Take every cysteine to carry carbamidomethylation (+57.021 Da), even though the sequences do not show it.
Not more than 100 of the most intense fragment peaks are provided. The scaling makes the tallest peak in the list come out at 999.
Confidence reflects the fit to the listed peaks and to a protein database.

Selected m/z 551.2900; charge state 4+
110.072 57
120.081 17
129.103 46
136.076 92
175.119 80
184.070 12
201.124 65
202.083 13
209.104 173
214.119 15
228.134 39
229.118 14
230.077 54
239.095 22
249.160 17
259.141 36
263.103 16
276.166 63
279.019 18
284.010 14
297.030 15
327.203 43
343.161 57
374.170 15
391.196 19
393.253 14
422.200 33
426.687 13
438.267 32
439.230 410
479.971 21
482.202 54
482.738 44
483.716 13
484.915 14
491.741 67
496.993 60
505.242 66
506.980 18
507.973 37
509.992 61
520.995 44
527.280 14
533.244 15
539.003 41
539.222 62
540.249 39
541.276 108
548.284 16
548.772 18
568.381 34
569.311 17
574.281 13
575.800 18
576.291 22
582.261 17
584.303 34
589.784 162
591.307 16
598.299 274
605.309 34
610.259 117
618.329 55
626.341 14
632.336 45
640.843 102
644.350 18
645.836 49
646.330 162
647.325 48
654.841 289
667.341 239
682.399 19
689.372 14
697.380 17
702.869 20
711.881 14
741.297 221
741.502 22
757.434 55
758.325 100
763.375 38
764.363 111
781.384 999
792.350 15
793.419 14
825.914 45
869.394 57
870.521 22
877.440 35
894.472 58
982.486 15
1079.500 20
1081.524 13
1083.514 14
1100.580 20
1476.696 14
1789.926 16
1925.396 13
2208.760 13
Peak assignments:
m/z 175.119: y1 +R
m/z 276.166: y2 +T
m/z 439.230: y3 +Y
m/z 667.341: y5 +DL
m/z 781.384: y6 +N
m/z 391.196: y6^2
m/z 894.472: y7 +L
m/z 209.104: b2 +HA
m/z 482.202: b5 +SGE
m/z 539.222: b6 +G
m/z 610.259: b7 +A
m/z 741.297: b8 +M
m/z 869.394: b9 +K
m/z 982.486: b10 +I
m/z 491.741: b10^2
m/z 541.276: b11^2 +V
m/z 598.299: b12^2 +N
m/z 654.841: b13^2 +L
m/z 825.914: b16^2 +LND
m/z 259.141: y2-NH3
m/z 422.200: y3-NH3
m/z 763.375: y6-H2O
m/z 764.363: y6-NH3
m/z 877.440: y7-NH3
m/z 426.687: b9-NH3^2
m/z 482.738: b10-H2O^2
m/z 589.784: b12-NH3^2
m/z 645.836: b13-H2O^2
m/z 646.330: b13-NH3^2
m/z 702.869: b14-NH3^2
m/z 582.261: a7
m/z 201.124: DL-CO internal
m/z 202.083: ND-CO internal
m/z 214.119: VN internal
m/z 228.134: NL internal
m/z 229.118: DL internal
m/z 230.077: ND internal
m/z 327.203: IVN internal
m/z 343.161: LND internal
m/z 110.072: Imm-H
m/z 136.076: Imm-Y
Proposed sequence: HASGEGAMKIVNLLNDLYTR (0.99)
Modifications: none
Elemental formula: C95H156N28O30S
Calculated monoisotopic mass: 2201.1263 Da
Bonds covered: 16 of 19
Precursor neutral mass: 2201.131 Da
Residues whose order the peaks leave open: H1-A2, S3-E5

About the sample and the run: The sample was obtained from Homo sapiens. The peptides result from digestion with trypsin. Which fragmentation method? HCD.